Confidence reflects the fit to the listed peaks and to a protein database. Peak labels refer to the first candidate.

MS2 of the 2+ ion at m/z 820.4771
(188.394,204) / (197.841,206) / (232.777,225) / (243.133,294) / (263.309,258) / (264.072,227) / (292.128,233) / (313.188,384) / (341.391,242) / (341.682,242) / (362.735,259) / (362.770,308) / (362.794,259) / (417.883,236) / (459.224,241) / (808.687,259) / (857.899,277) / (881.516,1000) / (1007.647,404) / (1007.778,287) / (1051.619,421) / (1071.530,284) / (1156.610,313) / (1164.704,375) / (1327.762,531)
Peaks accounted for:
y7 881.516
y11 1327.762
y9 1051.619
b3 313.188
y10 1164.704
b4-NH3 459.224
Proposed sequence: ALQYLAVPIYTIFK
ID confidence: 90%
Elemental formula: C82H126N16O19; Calculated monoisotopic mass: 1638.9385 Da; Backbone bonds with an ion: 4 of 13; Protein: GDP-mannose transporter 1 (VRG4, P40107); Location: 105-118; Observed mass: 1638.940 Da; Residues whose order the peaks leave open: A1-Q3, A6-V7, P8-K14

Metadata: Taxon: Saccharomyces cerevisiae. Sample conditions: material: affinity pull-down eluate. Protein cleavage by trypsin. Recorded on Orbitrap Fusion Lumos. Where isotope peaks gave a fragment's charge, it was converted to its singly charged m/z.